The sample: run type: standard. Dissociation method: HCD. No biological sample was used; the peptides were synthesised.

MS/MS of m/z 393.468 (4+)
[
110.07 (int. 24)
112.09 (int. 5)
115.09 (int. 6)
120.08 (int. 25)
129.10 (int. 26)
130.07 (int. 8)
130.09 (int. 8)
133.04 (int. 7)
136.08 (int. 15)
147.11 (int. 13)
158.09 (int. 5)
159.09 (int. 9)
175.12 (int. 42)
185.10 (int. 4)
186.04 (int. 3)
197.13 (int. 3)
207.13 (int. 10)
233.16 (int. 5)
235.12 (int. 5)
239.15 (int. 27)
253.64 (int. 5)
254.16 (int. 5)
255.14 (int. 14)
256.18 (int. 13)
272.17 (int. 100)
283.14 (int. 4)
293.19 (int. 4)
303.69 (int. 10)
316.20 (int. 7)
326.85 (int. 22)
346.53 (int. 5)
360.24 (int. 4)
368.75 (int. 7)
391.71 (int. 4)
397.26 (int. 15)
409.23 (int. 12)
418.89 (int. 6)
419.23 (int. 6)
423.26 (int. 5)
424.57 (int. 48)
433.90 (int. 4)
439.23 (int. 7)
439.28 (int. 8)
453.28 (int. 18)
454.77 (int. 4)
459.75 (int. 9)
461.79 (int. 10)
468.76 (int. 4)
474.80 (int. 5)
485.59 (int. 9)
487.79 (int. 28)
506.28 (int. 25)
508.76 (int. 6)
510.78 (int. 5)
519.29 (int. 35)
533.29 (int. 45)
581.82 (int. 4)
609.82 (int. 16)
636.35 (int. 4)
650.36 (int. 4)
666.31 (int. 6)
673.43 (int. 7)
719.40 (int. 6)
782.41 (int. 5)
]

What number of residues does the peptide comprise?
12 amino acid residues.

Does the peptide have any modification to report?
Modified: yes (carbamidomethylation on C8).

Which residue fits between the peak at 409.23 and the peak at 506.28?
gap=97.05; residue=proline (P); residue mass=97.05

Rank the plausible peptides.
VRPPRLWC(cam)PHPR
Match confidence: 99%

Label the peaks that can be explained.
272.17 = y2, 533.29 = b8++, 175.12 = y1, 239.15 = b2-NH3, 120.08 = b2-NH3++, 506.28 = y4, 110.07 = immonium H, 453.28 = b7++, 609.82 = y9++, 255.14 = y2-NH3, 256.18 = b2, 409.23 = y3, 303.69 = b5++, 207.13 = int PH-CO, 159.09 = immonium W, 439.23 = y10+++, 133.04 = immonium C(cam), 666.31 = y5, 235.12 = int PH, 254.16 = y2-H2O, 253.64 = y4++, 158.09 = y1-NH3, 112.09 = immonium R-NH3, 581.82 = b9++, 433.90 = b10+++, 360.24 = b6++

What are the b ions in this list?
b2, b5, b6, b7, b8, b9 and b10.